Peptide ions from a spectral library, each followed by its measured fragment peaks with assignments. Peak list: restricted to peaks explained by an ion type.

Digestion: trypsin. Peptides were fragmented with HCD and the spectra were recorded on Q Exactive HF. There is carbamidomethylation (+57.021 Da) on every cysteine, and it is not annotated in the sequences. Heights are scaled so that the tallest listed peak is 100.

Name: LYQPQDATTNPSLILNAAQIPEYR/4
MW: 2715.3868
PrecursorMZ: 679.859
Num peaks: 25
199.180 5 int. LI-CO
200.103 6 int. AQ
212.103 8 int. NP
227.103 26 int. PE
227.176 6 int. LI
228.135 8 int. LN
244.093 7 int. QD
249.160 19 a2
277.155 5 b2
282.640 7 y4(2+)
338.182 22 y2
341.144 18 int. PQD
405.213 11 b3
411.260 6 int. PSLI
412.183 10 int. PQDA
467.227 6 y3
547.251 6 y4-NH3
564.277 100 y4
677.362 25 y5
805.416 40 y6
816.385 9 b7
876.468 17 y7
900.478 9 y16(2+)
1061.537 11 y9
1174.623 10 y10
Conf.: very likely